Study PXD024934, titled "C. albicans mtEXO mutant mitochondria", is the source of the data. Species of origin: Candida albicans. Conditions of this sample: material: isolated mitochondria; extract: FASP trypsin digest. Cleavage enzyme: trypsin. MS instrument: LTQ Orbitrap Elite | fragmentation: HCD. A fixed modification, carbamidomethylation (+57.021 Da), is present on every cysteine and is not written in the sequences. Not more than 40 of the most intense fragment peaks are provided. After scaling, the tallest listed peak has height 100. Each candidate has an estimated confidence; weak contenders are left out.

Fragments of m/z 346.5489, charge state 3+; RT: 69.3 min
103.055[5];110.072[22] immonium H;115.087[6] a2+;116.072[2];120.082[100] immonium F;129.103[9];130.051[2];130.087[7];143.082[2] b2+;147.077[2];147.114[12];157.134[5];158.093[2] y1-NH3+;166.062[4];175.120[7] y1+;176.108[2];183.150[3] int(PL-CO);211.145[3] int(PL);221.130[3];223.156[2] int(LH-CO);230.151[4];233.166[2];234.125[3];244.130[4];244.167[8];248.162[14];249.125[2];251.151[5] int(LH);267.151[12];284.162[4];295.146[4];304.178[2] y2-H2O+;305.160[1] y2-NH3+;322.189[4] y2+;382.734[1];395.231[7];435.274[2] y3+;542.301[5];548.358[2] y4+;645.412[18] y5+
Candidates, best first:
1) AALHPLLFR [confident]
Mods: none | Molecular formula: C50H80N14O10 | Calculated mass: 1036.6182 Da | Precursor error: +6.4 ppm | Intensity explained: 59% | Cleavages seen: 6 of 8 | Protein match: DNA helicase (FUN30, A0A1D8PTJ0) | Organism: Candida albicans | Observed mass: 1036.625 Da | Order not shown by the fragments: L3-H4